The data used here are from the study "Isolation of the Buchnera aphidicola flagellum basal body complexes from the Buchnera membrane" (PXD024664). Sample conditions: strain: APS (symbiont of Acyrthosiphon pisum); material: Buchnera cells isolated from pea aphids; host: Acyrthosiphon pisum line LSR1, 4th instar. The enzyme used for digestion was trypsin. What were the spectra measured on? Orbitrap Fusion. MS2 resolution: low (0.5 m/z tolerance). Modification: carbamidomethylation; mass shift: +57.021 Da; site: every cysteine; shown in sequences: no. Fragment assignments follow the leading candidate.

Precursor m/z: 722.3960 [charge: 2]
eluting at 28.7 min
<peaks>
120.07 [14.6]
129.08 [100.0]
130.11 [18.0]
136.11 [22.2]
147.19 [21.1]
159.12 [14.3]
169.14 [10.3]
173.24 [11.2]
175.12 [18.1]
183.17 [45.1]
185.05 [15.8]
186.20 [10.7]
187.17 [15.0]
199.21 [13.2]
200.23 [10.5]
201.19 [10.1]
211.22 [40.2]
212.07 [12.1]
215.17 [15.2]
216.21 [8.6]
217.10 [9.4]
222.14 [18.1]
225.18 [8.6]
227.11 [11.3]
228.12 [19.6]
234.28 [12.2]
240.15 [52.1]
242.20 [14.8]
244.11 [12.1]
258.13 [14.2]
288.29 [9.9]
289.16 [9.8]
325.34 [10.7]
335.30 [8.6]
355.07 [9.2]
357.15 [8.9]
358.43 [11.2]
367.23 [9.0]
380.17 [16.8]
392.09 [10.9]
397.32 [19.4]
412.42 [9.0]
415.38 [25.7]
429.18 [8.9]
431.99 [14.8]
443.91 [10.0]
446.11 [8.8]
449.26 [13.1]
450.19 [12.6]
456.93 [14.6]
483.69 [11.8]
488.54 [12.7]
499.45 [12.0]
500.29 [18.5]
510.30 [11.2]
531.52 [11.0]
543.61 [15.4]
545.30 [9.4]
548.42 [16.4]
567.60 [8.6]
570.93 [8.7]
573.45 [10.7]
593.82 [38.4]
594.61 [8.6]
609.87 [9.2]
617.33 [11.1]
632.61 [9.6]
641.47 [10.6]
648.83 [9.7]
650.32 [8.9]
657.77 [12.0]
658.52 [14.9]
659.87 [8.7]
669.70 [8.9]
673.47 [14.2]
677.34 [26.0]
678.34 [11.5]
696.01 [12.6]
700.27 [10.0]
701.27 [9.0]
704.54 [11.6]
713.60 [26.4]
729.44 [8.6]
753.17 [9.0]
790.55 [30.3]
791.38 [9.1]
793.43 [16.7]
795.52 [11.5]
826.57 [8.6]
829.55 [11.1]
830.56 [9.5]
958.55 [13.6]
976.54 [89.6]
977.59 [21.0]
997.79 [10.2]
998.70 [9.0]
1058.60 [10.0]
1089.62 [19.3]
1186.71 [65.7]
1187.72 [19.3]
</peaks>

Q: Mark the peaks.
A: 129.08 y1-18; 147.19 y1; 159.12 imm(W); 240.15 b2-18; 258.13 b2; 335.30 y3; 449.26 y4; 548.42 y5; 593.82 y10^2; 677.34 y6; 678.34 y6+i; 713.60 precursor-18^2; 790.55 y7; 791.38 y7+i; 958.55 y8-18; 976.54 y8; 1089.62 y9; 1186.71 y10; 1187.72 y10+i

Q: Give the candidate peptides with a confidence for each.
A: EKPIWLEVNSTK, high